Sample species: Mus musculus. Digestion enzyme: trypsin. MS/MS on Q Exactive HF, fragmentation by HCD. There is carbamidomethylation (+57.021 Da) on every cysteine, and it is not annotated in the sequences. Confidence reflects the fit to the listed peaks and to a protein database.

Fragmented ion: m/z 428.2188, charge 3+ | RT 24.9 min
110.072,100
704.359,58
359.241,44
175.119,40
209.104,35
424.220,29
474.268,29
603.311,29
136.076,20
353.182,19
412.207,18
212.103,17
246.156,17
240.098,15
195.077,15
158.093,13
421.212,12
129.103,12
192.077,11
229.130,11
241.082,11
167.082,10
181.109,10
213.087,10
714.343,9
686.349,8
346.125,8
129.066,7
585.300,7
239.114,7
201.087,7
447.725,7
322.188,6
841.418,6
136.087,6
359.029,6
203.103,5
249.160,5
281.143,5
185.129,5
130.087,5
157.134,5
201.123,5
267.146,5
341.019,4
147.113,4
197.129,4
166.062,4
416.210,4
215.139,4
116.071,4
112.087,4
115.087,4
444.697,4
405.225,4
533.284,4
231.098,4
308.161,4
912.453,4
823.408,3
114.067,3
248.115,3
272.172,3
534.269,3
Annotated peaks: 175.12 = y1 +R, 246.16 = y2 +A, 359.24 = y3 +L, 474.27 = y4 +D, 603.31 = y5 +E, 704.36 = y6 +T, 841.42 = y7 +H, 421.21 = y7^2, 912.45 = y8 +A, 158.09 = y1-17, 229.13 = y2-17, 585.30 = y5-18, 686.35 = y6-18, 823.41 = y7-18, 412.21 = y7-18^2, 447.73 = y8-18^2, 240.10 = b2-18, 241.08 = b2-17, 353.18 = b3-18, 424.22 = b4-18, 281.14 = b5-18^2, 157.13 = LA-28 internal, 181.11 = AH-28 internal, 185.13 = LA internal, 203.10 = TE-28 internal, 209.10 = AH internal, 213.09 = TE-18 internal, 231.10 = TE internal, 239.11 = HT internal, 322.19 = LAH internal, 346.13 = TED internal, 110.07 = imm(H), 112.09 = imm(R-17)
Leading candidate: QELAHTEDLAR (0.99)
Modified residues: none | Elemental formula: C53H87N17O20 | Calculated mass: 1281.6313 Da | Precursor error: +2.5 ppm | Matched intensity: 74% | Protein match: Ciliary rootlet coiled-coil protein 2 (Crocc2, F6XLV1) | Protein positions: 892-902 | Residues whose order the peaks leave open: Q1-L3